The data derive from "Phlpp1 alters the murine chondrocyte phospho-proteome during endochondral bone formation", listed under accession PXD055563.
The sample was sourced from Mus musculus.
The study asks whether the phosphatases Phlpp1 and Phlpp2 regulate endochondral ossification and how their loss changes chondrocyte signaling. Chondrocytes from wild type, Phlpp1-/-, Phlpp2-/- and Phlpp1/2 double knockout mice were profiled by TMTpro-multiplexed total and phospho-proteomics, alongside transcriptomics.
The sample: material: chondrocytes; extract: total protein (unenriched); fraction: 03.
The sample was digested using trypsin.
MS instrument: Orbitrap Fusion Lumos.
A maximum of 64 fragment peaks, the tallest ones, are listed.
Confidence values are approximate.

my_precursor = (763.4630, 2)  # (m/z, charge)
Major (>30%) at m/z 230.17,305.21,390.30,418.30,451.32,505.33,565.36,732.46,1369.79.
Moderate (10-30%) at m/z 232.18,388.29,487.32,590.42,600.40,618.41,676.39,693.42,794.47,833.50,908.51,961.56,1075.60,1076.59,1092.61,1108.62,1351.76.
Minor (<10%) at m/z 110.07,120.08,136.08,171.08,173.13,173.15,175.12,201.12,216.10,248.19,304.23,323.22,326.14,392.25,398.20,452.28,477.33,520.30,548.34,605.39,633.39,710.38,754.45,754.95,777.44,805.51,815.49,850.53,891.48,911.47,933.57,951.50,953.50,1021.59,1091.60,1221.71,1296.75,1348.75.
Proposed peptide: (+304.21)-LSINTQNK(+304.21), probability 0.99
Modifications: a TMTpro tag on the N-terminus and a TMTpro tag on K8 | Formula: C54[13C]14H118N14[15N]4O20 | Error: -0.4 ppm | Explained intensity: 65% | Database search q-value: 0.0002 | Species: Bos taurus | Observed mass: 1524.911 Da | Stretches of unproven order: none
Ions assigned: SI-28 internal at 173.13 | SI internal at 201.12 | NT internal at 216.10 | intact tag at 305.21 | a1 at 390.30 | b1 at 418.30 | y1 at 451.32 | a2 at 477.33 | b2-18 at 487.32 | b2 at 505.33 | y2-17 at 548.34 | y2 at 565.36 | a3 at 590.42 | b3-18 at 600.40 | b3 at 618.41 | y3-17 at 676.39 | y3 at 693.42 | b4 at 732.46 | precursor-18^2+ at 754.45 | precursor-17^2+ at 754.95 | y4-17 at 777.44 | y4 at 794.47 | a5 at 805.51 | b5-18 at 815.49 | b5 at 833.50 | y5-17 at 891.48 | y5 at 908.51 | a6 at 933.57 | b6 at 961.56 | y6 at 1021.59 | b7 at 1075.60 | y7-17 at 1091.60 | y7 at 1108.62